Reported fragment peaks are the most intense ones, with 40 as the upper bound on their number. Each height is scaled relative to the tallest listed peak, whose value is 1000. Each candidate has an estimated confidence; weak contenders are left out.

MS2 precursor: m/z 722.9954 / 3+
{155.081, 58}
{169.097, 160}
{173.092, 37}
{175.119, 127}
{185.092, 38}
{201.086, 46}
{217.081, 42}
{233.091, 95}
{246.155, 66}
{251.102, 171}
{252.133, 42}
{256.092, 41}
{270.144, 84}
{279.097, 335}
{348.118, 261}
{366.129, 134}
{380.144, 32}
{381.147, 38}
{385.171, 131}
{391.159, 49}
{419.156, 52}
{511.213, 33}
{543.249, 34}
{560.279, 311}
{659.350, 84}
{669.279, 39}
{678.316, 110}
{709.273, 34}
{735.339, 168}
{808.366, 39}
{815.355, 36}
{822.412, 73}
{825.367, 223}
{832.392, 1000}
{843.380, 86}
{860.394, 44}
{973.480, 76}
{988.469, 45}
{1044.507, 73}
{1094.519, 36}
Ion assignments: 832.39 = y7, 735.34 = y6, 175.12 = y1, 678.32 = y5, 201.09 = b2, 252.13 = internal PGP, 173.09 = a2
Plausible peptides:
#1 AENNSEVGASGYGVPGPTW(+3.99)DR: 0.35
Measured neutral mass: 2165.964 Da

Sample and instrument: Material from Homo sapiens was analysed. Experimental condition: material: cells; extract: streptavidin pull-down of biotinylated proteins. The digest was prepared with trypsin. Note that the instrument was Q Exactive HF. These are deconvoluted peaks, so an ion of higher charge, the precursor included, can appear at its 1+ m/z.